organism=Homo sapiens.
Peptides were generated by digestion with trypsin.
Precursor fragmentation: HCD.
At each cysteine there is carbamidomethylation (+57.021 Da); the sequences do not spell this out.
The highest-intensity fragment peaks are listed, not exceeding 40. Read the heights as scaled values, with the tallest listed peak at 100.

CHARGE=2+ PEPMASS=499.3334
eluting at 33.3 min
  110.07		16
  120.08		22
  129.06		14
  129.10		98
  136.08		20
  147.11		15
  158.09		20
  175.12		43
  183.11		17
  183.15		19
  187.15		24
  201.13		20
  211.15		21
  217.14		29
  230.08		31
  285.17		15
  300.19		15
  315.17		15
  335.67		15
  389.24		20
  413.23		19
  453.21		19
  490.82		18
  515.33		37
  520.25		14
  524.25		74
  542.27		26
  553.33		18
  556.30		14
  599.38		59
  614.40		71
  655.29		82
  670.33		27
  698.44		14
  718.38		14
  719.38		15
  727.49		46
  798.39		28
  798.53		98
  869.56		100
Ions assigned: 175.12 y1+ | 515.33 y4+ | 614.40 y5+ | 727.49 y6+ | 798.53 y7+ | 869.56 y8+ | 158.09 y1-NH3+ | 183.11 b2-NH3+ | 490.82 precursor-NH3++
Rank 1: KAAIVIQVR, firm, 99%
Modifications: none
Calculated monoisotopic mass: 996.6444 Da
Precursor mass error: +7.9 ppm
Backbone bonds with an ion: 6 of 8
Source protein: Abnormal spindle-like microcephaly-associated protein (ASPM, Q8IZT6)
Residues: 2141-2149
Species: Homo sapiens